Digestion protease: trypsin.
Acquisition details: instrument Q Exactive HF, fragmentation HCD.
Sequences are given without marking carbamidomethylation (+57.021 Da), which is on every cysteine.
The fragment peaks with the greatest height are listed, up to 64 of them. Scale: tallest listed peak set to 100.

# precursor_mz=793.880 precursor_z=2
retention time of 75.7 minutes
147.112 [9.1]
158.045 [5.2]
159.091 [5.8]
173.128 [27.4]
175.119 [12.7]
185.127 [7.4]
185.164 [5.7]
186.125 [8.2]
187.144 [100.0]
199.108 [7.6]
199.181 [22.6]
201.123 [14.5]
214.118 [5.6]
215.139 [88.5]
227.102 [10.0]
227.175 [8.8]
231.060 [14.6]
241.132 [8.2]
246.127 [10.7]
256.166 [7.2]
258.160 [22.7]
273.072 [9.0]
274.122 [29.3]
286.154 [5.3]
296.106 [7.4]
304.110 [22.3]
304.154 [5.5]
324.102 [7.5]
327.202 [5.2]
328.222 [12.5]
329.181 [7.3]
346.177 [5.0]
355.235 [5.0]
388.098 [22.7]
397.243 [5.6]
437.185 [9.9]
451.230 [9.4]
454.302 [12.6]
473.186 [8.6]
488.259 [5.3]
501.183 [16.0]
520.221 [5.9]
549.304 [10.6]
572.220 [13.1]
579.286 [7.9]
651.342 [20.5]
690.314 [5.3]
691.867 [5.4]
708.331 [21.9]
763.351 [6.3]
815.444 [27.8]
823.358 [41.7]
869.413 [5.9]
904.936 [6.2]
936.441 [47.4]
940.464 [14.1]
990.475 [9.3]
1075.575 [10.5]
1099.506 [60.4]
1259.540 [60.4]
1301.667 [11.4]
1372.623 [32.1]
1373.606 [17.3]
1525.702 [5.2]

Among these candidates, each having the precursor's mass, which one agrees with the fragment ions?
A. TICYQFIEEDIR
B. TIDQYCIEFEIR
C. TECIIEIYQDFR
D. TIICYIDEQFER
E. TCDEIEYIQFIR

It's D: TIICYIDEQFER.

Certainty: almost certain
Assignments: [(187.144, "a2"), (215.139, "b2"), (1259.540, "y9"), (1099.506, "y8"), (936.441, "y7"), (823.358, "y6"), (1372.623, "y10"), (274.122, "internal IC"), (199.181, "internal II-CO"), (708.331, "y5"), (175.119, "y1"), (328.222, "b3"), (246.127, "internal IC-CO"), (437.185, "internal ICY"), (451.230, "y3"), (227.175, "internal II"), (579.286, "y4"), (324.102, "internal CY"), (296.106, "internal CY-CO"), (286.154, "y2-H2O"), (488.259, "b4")]